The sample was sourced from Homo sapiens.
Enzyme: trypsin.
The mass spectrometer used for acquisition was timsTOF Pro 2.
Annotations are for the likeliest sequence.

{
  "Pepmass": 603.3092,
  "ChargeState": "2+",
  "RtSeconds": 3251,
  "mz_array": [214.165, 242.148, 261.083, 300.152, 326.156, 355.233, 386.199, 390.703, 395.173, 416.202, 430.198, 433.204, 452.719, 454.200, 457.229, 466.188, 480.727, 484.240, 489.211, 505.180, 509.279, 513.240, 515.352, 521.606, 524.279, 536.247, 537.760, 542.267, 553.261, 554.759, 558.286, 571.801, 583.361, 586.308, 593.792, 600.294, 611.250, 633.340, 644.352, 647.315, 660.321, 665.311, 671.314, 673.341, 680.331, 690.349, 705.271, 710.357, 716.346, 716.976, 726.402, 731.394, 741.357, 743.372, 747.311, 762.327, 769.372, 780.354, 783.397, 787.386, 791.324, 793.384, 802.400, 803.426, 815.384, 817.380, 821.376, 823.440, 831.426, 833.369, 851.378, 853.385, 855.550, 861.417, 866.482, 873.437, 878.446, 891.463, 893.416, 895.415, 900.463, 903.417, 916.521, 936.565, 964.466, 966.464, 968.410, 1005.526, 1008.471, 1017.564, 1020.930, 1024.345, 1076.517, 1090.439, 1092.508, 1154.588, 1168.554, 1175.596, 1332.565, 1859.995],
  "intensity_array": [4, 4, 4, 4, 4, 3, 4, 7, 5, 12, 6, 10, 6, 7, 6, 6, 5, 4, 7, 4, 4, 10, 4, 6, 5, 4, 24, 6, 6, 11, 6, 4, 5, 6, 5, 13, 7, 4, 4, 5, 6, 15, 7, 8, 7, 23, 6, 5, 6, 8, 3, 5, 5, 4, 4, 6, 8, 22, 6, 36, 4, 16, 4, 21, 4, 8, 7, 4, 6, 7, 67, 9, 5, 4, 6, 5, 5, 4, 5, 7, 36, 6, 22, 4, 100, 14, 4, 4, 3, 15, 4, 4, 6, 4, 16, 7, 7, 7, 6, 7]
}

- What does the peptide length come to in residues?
  A total of 10 residues.

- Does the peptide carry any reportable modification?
  Yes, specifically oxidation on M7.

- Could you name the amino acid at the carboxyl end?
  K (lysine).

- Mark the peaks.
  - y8, 964.47
- y7, 851.38
- y8-CH4SO, 900.46
- y9-H2O 2+, 537.76
- y6, 780.35
- y9, 1092.51
- y5, 665.31
- y7-H2O, 833.37
- b7-H2O, 783.40
- y6-CH4SO, 716.35
- y6-H2O, 762.33
- y5-H2O, 647.32
- b5-NH3, 524.28
- int IAD, 300.15
- b2, 242.15
- b3, 355.23

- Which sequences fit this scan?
  IQIADLM[Oxidation]EEK [firm, 99%]

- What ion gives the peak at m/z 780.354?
  The peak at m/z 780.354 is the ion y6, which here means the last 6 residues (DLMEEK), charge 1+.